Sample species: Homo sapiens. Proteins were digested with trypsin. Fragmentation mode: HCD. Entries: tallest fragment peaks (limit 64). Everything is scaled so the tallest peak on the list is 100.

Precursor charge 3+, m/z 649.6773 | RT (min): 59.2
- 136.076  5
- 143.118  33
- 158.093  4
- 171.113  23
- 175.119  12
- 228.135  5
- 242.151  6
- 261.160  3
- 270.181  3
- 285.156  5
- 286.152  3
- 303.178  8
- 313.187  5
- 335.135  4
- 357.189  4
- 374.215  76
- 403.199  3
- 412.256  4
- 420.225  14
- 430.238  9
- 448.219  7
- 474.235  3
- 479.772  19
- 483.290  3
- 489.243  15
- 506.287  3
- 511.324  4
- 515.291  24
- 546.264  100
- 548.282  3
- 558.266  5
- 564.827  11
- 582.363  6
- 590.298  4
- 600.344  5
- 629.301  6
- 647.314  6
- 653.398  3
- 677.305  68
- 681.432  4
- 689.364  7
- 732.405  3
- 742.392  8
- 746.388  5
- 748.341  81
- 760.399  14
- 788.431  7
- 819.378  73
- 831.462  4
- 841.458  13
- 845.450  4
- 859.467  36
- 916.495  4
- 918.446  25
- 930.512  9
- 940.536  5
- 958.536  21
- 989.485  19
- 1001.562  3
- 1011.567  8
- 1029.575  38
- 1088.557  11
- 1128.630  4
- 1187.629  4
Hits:
* GLGGYGAALVVAVAAMGDAGAR 99%
Calculated mass: 1946.0044 Da
Mass error: +2.9 ppm
Bonds covered: 17 of 21
Source protein: Monocarboxylate transporter 11 (SLC16A11, Q8NCK7)
Measured neutral mass: 1946.010 Da
Order not shown by the fragments: G1-L2, G6-A8, G20-A21
Fragment annotation:
- 136.076  5 (imm(Y))
- 143.118  33 (a2)
- 158.093  4 (y1-17)
- 171.113  23 (b2)
- 175.119  12 (y1)
- 228.135  5 (b3)
- 242.151  6 (int AVA)
- 261.160  3 (unassigned)
- 270.181  3 (int VVA)
- 285.156  5 (b4)
- 286.152  3 (y3-17)
- 303.178  8 (y3)
- 313.187  5 (int GAAL)
- 335.135  4 (int GGYG)
- 357.189  4 (y4-17)
- 374.215  76 (y4)
- 403.199  3 (unassigned)
- 412.256  4 (unassigned)
- 420.225  14 (a5)
- 430.238  9 (unassigned)
- 448.219  7 (b5)
- 474.235  3 (unassigned)
- 479.772  19 (unassigned)
- 483.290  3 (unassigned)
- 489.243  15 (y5)
- 506.287  3 (unassigned)
- 511.324  4 (unassigned)
- 515.291  24 (unassigned)
- 546.264  100 (y6)
- 548.282  3 (unassigned)
- 558.266  5 (b7-18)
- 564.827  11 (unassigned)
- 582.363  6 (unassigned)
- 590.298  4 (unassigned)
- 600.344  5 (unassigned)
- 629.301  6 (b8-18)
- 647.314  6 (b8)
- 653.398  3 (unassigned)
- 677.305  68 (y7)
- 681.432  4 (unassigned)
- 689.364  7 (unassigned)
- 732.405  3 (a9)
- 742.392  8 (b9-18)
- 746.388  5 (unassigned)
- 748.341  81 (y8)
- 760.399  14 (b9)
- 788.431  7 (unassigned)
- 819.378  73 (y9)
- 831.462  4 (unassigned)
- 841.458  13 (b10-18)
- 845.450  4 (unassigned)
- 859.467  36 (b10)
- 916.495  4 (unassigned)
- 918.446  25 (y10)
- 930.512  9 (unassigned)
- 940.536  5 (unassigned)
- 958.536  21 (b11)
- 989.485  19 (y11)
- 1001.562  3 (unassigned)
- 1011.567  8 (b12-18)
- 1029.575  38 (b12)
- 1088.557  11 (y12)
- 1128.630  4 (unassigned)
- 1187.629  4 (y13)